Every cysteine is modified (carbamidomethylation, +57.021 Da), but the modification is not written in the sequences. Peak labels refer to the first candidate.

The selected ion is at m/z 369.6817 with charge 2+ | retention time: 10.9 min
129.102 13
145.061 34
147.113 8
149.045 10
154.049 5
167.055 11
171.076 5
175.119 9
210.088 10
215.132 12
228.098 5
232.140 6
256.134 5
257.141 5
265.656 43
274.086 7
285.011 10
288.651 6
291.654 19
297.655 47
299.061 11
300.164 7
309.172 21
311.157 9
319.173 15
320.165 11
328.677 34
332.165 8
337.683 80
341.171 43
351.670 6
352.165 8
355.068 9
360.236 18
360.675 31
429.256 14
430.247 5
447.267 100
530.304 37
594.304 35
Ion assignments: {"147.113": "y1 +K", "360.236": "y3 +GR", "447.267": "y4 +S", "594.304": "y5 +M[Oxidation]", "297.655": "y5++", "341.171": "y6++ +S", "145.061": "b2 +GS", "129.102": "y1-H2O", "429.256": "y4-H2O", "215.132": "y4-H2O++", "530.304": "y5-CH4SO", "265.656": "y5-CH4SO++", "288.651": "y5-H2O++", "309.172": "y6-CH4SO++", "332.165": "y6-H2O++", "228.098": "b3-CH4SO", "274.086": "b3-H2O", "337.683": "precursor-CH4SO++", "360.675": "precursor-H2O++"}
Match: GSM[Oxidation]SGRK
Certainty: 0.99
PTMs: oxidation on M3
Formula: C27H51N11O11S
Calculated mass: 737.3490 Da
Precursor error: -0.2 ppm
Neutral mass: 737.349 Da
Termini: one end was not made by the enzyme
Residues whose order the peaks leave open: G5-R6

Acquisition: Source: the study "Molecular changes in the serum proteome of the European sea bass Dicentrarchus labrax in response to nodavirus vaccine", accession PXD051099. Derived from Dicentrarchus labrax. The digesting enzyme was trypsin. Data acquired on Orbitrap Exploris 480.